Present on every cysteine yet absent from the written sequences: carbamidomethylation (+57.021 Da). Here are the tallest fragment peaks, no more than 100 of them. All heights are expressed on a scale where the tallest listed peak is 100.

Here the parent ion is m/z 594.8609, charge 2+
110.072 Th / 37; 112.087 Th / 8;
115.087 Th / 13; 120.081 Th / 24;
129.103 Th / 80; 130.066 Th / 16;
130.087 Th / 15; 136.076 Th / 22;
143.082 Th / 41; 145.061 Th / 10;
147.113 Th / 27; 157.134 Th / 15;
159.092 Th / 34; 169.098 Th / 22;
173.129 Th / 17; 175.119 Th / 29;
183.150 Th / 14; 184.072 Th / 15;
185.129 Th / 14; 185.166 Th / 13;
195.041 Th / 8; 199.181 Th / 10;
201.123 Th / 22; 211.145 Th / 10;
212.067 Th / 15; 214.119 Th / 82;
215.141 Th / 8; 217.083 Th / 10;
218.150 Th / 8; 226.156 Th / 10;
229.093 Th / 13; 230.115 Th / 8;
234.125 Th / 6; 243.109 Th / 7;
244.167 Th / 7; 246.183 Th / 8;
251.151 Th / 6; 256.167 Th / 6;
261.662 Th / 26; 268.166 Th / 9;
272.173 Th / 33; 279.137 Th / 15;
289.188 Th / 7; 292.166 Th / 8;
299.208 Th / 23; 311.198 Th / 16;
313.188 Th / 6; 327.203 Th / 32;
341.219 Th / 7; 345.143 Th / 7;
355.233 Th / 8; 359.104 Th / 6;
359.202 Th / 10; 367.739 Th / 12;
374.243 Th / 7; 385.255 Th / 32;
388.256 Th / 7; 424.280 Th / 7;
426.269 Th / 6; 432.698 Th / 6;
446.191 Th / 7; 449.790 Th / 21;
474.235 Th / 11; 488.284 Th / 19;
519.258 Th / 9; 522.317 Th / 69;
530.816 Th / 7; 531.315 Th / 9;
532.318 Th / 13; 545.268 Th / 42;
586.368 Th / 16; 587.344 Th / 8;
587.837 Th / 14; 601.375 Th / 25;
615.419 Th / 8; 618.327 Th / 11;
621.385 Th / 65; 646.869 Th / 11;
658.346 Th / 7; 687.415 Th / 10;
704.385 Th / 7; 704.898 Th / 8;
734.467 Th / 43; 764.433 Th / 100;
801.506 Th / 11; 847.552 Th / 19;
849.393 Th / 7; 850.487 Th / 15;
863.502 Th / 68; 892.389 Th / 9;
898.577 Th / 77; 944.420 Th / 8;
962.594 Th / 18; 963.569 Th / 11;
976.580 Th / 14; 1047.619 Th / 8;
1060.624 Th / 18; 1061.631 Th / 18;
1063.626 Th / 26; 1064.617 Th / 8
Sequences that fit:
- KPIYWIVAAK	fairly confident
Share of listed intensity explained: 17%
Protein: Syndetin isoform X1 (vps50, A0A8M6Z2H2)
Residues: 804-813
Protein's organism: Danio rerio
Precursor neutral mass: 1187.707 Da
Order taken from the database: W5-I6
Peak annotations:
* 129.103 = y1-H2O
* 130.087 = y1-NH3
* 136.076 = immonium Y
* 147.113 = y1
* 159.092 = immonium W
* 201.123 = y2-NH3
* 218.150 = y2
* 226.156 = b2
* 289.188 = y3
* 388.256 = y4
* 530.816 = y9^2
* 687.415 = y6
* 850.487 = y7
* 963.569 = y8
* 1060.624 = y9
* 1061.631 = y9 13C
Probably mixed in: NNM[Oxidation]DTQTDIIVHLPR, 3+, precursor 594.96. Ions: y1 175.119, b2 229.093, y2 272.173, y3 385.255, y4 522.317, y5 621.385, y6 734.467, y7 847.552, y9 1063.626

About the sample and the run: Source organism: Danio rerio. Recorded for this sample: material: gastrointestinal tract. Protease used: trypsin. For these measurements the instrument was Q Exactive HF and fragmentation was done by HCD.